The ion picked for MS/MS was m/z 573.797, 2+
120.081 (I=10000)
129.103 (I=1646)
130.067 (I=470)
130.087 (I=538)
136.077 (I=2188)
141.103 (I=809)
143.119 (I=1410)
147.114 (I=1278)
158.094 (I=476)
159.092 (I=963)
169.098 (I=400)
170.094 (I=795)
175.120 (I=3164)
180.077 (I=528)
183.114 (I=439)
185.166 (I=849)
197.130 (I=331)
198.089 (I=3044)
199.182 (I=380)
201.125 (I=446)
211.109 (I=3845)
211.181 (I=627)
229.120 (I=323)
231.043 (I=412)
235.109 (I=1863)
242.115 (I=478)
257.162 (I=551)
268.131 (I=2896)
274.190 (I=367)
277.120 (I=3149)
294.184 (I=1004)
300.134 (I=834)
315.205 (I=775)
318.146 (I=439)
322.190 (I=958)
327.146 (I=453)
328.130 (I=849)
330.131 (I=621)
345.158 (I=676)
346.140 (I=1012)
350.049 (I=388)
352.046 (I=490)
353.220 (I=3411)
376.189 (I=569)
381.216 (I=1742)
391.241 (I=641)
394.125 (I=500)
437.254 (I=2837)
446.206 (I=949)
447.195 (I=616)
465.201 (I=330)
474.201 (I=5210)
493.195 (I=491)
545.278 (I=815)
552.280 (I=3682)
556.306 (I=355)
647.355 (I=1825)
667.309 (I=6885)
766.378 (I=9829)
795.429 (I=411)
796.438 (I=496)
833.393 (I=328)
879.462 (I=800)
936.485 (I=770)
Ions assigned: 175.120 = y(1) | 274.190 = y(2) | 437.254 = y(3) | 552.280 = y(4) | 667.309 = y(5) | 766.378 = y(6) | 879.462 = y(7) | 936.485 = y(8) | 211.109 = b(2) | 268.131 = b(3) | 381.216 = b(4) | 158.094 = y(1)-NH3 | 257.162 = y(2)-NH3 | 183.114 = a(2) | 353.220 = a(4) | 330.131 = internal VDD | 394.125 = internal DDY | 493.195 = internal VDDY | 136.077 = immonium Y
Leading candidate: IN(-nh3)GIVDDYVR
Confidence: 0.75
Neutral mass: 1145.579 Da

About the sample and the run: In terms of species, the sample is from Bombyx mori. Sample details: material: whole animal; time: egg, freshly laid (white); stage: egg. Peptides were produced with trypsin as the protease. Instrument used: Orbitrap Exploris 480. Fragmentation used: HCD.